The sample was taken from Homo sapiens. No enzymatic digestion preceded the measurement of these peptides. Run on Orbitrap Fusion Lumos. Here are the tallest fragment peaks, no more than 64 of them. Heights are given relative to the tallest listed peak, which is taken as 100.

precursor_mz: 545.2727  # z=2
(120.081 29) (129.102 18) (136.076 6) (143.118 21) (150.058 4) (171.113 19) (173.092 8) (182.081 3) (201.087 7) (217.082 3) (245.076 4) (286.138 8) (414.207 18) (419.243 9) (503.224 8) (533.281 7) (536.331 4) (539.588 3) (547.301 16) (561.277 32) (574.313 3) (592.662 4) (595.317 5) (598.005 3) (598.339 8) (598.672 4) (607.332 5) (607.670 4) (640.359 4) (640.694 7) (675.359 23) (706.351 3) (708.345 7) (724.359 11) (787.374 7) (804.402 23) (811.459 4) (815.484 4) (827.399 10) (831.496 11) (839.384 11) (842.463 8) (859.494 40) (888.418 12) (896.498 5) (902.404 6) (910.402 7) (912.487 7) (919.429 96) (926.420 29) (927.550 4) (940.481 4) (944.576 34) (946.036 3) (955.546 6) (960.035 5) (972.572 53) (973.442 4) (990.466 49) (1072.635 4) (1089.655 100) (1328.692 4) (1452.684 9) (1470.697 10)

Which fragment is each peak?
y1 (150.058) | y3 (419.243) | y4 (547.301) | y5 (675.359) | y6 (804.402) | y7 (919.429) | y8 (990.466) | b2 (171.113) | b3 (286.138) | b7 (827.399) | b7(2+) (414.207) | b8 (940.481) | y6-NH3 (787.374) | y7-NH3 (902.404) | y8-NH3 (973.442) | a2 (143.118) | a8 (912.487)

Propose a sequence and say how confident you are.
VADEQQRLM
Match confidence: 0.99
Alternative assignments: -
Likely co-fragmented peptide: REQFFSDEERKY (3+), giving y1 (182.081) | b4 (561.277) | y4 (595.317) | b5 (708.345) | y5 (724.359) | y6 (839.384) | b7 (910.402) | y7 (926.420) | b11 (1452.684)